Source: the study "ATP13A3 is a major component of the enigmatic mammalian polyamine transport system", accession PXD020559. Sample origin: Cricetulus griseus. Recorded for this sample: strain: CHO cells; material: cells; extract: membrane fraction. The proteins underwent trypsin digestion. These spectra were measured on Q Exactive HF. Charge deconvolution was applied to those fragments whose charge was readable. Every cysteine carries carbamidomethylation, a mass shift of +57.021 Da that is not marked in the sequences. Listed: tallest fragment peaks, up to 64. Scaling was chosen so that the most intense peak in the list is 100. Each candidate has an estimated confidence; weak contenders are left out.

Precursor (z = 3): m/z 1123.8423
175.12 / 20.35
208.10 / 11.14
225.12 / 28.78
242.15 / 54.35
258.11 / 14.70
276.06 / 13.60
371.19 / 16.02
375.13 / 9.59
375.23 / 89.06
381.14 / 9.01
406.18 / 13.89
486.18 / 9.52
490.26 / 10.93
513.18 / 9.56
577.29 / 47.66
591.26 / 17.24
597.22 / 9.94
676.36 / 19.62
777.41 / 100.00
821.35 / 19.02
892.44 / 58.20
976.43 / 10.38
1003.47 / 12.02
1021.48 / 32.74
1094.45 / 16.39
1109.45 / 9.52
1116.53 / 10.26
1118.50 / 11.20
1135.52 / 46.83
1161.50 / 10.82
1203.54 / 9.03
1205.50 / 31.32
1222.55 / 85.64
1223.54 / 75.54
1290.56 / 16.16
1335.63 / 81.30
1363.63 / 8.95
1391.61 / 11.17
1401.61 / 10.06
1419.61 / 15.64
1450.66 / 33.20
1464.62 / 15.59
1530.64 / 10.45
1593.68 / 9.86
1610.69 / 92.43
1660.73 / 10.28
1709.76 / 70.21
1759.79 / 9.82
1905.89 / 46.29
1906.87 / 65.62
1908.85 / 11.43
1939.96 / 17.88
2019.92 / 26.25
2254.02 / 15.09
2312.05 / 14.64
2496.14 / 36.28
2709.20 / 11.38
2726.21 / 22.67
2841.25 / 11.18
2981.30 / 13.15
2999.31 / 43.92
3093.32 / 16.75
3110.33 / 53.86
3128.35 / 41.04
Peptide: IQEGTDTEGQGPHNPVVCDISNEDTVSDSLR, very strong, 99%
PTMs: only the fixed ones; Molecular formula: C136H217N41O57S; Calculated monoisotopic mass: 3368.5063 Da; Mass error: -0.4 ppm; Explained intensity: 73%; Bond coverage: 22 of 30; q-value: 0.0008; Observed mass: 3368.505 Da
Assigned peaks: y_1+ +R at 175.12 | y_3+ +SL at 375.23 | y_4+ +D at 490.26 | y_5+ +S at 577.29 | y_6+ +V at 676.36 | y_7+ +T at 777.41 | y_8+ +D at 892.44 | y_9+ +E at 1021.48 | y_10+ +N at 1135.52 | y_11+ +S at 1222.55 | y_12+ +I at 1335.63 | y_13+ +D at 1450.66 | y_14+ +C at 1610.69 | y_15+ +V at 1709.76 | y_17+ +PV at 1905.89 | y_18+ +N at 2019.92 | y_20+ +PH at 2254.02 | y_23+ +GQG at 2496.14 | y_25+ +TE at 2726.21 | y_25++ at 1363.63 | y_26+ +D at 2841.25 | y_28+ +GT at 2999.31 | y_29+ +E at 3128.35 | b_2+ +IQ at 242.15 | b_3+ +E at 371.19 | b_14+ at 1464.62 | y_9-H2O+ at 1003.47 | y_10-NH3+ at 1118.50 | y_25-NH3+ at 2709.20 | y_28-H2O+ at 2981.30 | y_29-H2O+ at 3110.33 | b_2-NH3+ at 225.12 | int(QE) at 258.11 | int(CD) at 276.06 | int(VCD) at 375.13 | int(GPHN) at 406.18